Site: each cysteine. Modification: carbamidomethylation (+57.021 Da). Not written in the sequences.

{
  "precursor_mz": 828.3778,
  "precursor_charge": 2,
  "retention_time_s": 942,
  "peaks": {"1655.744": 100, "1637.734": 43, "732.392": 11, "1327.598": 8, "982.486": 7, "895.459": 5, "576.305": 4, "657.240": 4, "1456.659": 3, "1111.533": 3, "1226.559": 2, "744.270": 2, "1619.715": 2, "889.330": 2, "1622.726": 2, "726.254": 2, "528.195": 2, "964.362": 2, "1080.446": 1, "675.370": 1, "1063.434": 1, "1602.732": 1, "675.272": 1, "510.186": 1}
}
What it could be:
1. QAETDESYGVDGVTGK - 99%
Monoisotopic mass: 1654.7322 Da
Explained intensity: 74%
Cleavages seen: 9 of 15
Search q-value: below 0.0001
Neutral mass: 1654.741 Da
Order not shown by the fragments: Q1-A2, D11-K16
Matched peaks: 528.195 (b5-NH3), 576.305 (y6), 657.240 (b6-NH3), 675.370 (y7), 732.392 (y8), 744.270 (b7-NH3), 895.459 (y9), 964.362 (b9-NH3), 982.486 (y10), 1063.434 (b10-NH3), 1080.446 (b10), 1111.533 (y11), 1226.559 (y12), 1327.598 (y13), 1456.659 (y14), 1655.744 (parent)

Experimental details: The sample was obtained from Phytophthora nicotianae. Recorded for this sample: material: zoospore flagella membrane fraction; time: zoospore stage; medium: V8 liquid medium, then 2% water agar for 7 days, zoospores released in water; extract: membrane-enriched (Mem-PER), SDS-PAGE gel band in-gel tryptic digest. Protein digestion was performed with trypsin. Instrument of acquisition: timsTOF Pro.